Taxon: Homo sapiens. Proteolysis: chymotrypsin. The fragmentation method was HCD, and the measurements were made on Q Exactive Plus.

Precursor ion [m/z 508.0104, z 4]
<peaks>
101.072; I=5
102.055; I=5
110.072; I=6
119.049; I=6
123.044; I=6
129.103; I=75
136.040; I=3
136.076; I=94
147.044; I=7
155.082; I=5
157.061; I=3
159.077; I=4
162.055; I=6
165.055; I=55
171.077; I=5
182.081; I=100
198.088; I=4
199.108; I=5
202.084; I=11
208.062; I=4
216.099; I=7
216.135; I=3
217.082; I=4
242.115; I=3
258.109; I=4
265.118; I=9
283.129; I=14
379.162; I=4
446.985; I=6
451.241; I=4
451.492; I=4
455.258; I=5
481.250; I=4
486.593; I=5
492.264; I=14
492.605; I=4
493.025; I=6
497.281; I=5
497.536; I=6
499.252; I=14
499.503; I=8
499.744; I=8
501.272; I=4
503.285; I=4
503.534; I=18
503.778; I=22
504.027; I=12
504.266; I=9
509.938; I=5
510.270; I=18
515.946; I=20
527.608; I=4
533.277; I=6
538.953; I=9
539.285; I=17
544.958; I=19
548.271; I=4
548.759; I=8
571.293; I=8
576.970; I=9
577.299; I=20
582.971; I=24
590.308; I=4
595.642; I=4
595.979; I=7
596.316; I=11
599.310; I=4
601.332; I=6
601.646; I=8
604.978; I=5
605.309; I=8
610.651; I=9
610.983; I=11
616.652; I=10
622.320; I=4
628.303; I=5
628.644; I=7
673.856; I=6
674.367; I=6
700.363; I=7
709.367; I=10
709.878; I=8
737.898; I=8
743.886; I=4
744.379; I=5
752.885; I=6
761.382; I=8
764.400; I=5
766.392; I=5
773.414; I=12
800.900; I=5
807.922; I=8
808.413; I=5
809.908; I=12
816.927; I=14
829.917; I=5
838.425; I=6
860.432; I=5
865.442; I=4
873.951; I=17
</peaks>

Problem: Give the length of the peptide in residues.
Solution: Length: 19 residues.

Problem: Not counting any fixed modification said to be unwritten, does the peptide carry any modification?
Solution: No modification to report.

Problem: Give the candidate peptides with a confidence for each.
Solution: KSSEGSGKKKLSEQASNTY
Match confidence: 0.99

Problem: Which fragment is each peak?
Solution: 182.08 is y1 | 136.08 is imm Y | 582.97 is b17(3+) | 515.95 is b15(3+) | 544.96 is b16(3+) | 873.95 is b17(2+) | 492.26 is b14(3+) | 816.93 is b16(2+) | 283.13 is y2 | 773.41 is b15(2+) | 202.08 is internal GSG | 616.65 is b18(3+) | 265.12 is y2-H2O | 737.90 is b14(2+) | 605.31 is y17(3+) | 807.92 is b16-H2O(2+) | 761.38 is b8 | 533.28 is y15(3+) | 808.41 is b16-NH3(2+) | 102.06 is imm E | 101.07 is imm Q | 199.11 is b2-NH3 | 865.44 is b17-NH3(2+) | 379.16 is y3-H2O | 216.14 is b2

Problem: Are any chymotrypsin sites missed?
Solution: Yes; the enzyme missed 1, after L11.

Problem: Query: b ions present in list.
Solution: b2, b8, b14, b15, b16, b17 and b18.

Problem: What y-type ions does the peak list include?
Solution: y1, y2, y15 and y17.